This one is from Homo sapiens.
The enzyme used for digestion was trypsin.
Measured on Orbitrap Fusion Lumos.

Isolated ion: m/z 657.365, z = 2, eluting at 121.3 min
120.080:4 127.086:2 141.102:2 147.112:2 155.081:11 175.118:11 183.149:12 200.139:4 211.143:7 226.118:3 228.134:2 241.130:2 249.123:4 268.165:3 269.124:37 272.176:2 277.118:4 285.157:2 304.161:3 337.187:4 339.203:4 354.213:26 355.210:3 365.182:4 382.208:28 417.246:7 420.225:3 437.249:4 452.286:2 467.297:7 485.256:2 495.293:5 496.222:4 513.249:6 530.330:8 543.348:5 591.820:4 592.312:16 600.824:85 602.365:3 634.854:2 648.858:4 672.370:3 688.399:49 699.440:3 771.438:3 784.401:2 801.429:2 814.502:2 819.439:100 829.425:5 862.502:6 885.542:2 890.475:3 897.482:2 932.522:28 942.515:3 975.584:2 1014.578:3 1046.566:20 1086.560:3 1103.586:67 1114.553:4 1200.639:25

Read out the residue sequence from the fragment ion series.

For precursor m/z 657.365 and charge 2+: neutral mass 1312.715 Da.

y series from the C-terminal end, starting value H2O + H+ (19.018):
y1 175.118: +156.100 = R
y2 304.161: +129.043 = E
y3 417.246: +113.085 = L/I
y4 530.330: +113.084 = L/I
y6 688.399: +158.069 = a gap (could be A + S, or G + T, in either order)
y7 819.439: +131.040 = M
y8 932.522: +113.083 = L/I
y9 1046.566: +114.044 = N
y10 1103.586: +57.020 = G
y11 1200.639: +97.053 = P
What is left from the last y ion to MH+: 113.08 = L/I

b fragments, read from the N-terminus, starting with one proton (1.007):
b2 211.143: +210.136 = a gap (could be L/I + P, in either order)
b3 268.165: +57.022 = G
b4 382.208: +114.043 = N
b5 495.293: +113.085 = L/I
b? 784.401: +289.108 = a gap (residues unknown)
b? 897.482: +113.081 = L/I
Remainder from the last b ion to MH+ minus water: 398.23 = a gap (residues unknown)

Reading, N- to C-terminus: LPGNLM<gap 158.069>LLER (unresolved stretches are given as masses). L stands for leucine or isoleucine, which have the same mass.

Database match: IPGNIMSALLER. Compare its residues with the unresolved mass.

Gap 158.069 -> SA (158.069)
Its calculated mass is 1312.717 Da, and the precursor gives 1312.715.

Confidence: very strong, 99%
Peak assignments: {"y1+": 175.12, "y2+": 304.16, "y3+": 417.25, "y4+": 530.33, "y6+": 688.40, "y7+": 819.44, "y8+": 932.52, "y9+": 1046.57, "y10+": 1103.59, "y11+": 1200.64, "y11++": 600.82, "b2+": 211.14, "b3+": 268.17, "b4+": 382.21, "b5+": 495.29, "b8+": 784.40, "b9+": 897.48, "y7-H2O+": 801.43, "y10-NH3+": 1086.56, "y11-H2O++": 591.82, "y11-NH3++": 592.31, "b4-NH3+": 365.18, "a2+": 183.15, "a4+": 354.21, "a5+": 467.30, "p-NH3++": 648.86, "int(PG-CO)": 127.09, "int(PG)": 155.08, "int(NI-CO)": 200.14, "int(NI)": 228.13, "int(PGN)": 269.12, "int(GNI)": 285.16, "int(PGNIM)": 513.25}